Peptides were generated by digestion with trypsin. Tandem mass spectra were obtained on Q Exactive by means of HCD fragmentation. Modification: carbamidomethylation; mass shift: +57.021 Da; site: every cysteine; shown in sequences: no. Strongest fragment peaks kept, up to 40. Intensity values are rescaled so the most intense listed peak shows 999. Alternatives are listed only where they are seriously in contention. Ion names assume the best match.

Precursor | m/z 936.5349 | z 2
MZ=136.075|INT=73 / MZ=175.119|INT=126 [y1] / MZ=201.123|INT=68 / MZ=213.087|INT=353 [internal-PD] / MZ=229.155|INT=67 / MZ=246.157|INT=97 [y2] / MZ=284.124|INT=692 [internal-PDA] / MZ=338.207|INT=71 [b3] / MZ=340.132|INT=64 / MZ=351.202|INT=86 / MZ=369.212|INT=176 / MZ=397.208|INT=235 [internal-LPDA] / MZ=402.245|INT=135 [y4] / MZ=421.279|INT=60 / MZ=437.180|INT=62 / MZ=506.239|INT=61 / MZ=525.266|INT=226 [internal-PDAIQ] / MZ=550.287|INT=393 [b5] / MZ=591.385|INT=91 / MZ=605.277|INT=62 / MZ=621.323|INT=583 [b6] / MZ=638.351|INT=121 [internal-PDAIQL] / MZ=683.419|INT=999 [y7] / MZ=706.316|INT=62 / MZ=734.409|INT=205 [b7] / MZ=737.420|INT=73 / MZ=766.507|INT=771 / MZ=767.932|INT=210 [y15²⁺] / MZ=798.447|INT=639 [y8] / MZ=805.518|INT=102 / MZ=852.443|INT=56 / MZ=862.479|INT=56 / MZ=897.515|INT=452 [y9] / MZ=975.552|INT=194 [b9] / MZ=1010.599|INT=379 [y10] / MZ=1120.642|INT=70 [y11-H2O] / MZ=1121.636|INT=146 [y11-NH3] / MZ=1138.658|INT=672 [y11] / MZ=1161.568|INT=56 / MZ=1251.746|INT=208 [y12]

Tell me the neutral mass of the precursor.
The expression (m/z − 1.00728) × 2 evaluates to 1871.055 Da.

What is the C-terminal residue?
Arginine, i.e. R.

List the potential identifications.
[-17.0265]-QLLPDAIQLVDPALGVAR
Probability: 99%
Other contenders: none in contention

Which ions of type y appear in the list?
y1, y2, y4, y7, y8, y9, y10, y11, y12 and y15.

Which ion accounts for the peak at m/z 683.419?
The ion observed at m/z 683.419 is y7. It represents the last 7 residues (PALGVAR), charge 1+.

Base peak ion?
At m/z 683.419: y7, corresponding to the last 7 residues (PALGVAR), charge 1+.

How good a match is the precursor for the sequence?
Error +1.9 ppm vs. calculated m/z 936.5331.